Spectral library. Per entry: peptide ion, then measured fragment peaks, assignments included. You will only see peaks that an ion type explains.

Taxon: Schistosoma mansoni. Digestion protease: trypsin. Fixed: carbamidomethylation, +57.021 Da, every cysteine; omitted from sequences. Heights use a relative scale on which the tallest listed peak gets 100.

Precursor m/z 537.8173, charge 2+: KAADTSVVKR
84.081 100 K-NH3 immonium
101.108 9 a1
175.119 22 y1
689.431 25 y6
804.458 31 y7
875.493 73 y8
946.532 72 y9
Confidence: confident, 99%

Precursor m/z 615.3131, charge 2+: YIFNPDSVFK
86.095 100 L/I immonium
87.100 2 L/I immonium 13C
120.081 36 F immonium
129.102 15 y1-H2O
130.086 5 y1-NH3
136.076 59 Y immonium
147.113 7 y1
185.093 1 internal-PD-CO
213.087 3 internal-PD
234.124 2 internal-FN-CO
249.160 56 a2
262.120 7 internal-FN
277.154 13 b2
282.108 3 internal-PDS-H2O
294.182 6 y2
300.119 7 internal-PDS
399.188 5 internal-PDSV
480.281 11 y4
546.254 1 internal-PDSVF
674.352 3 y6-H2O
692.362 37 y6
806.404 8 y7
953.472 24 y8
Confidence: confident, 99%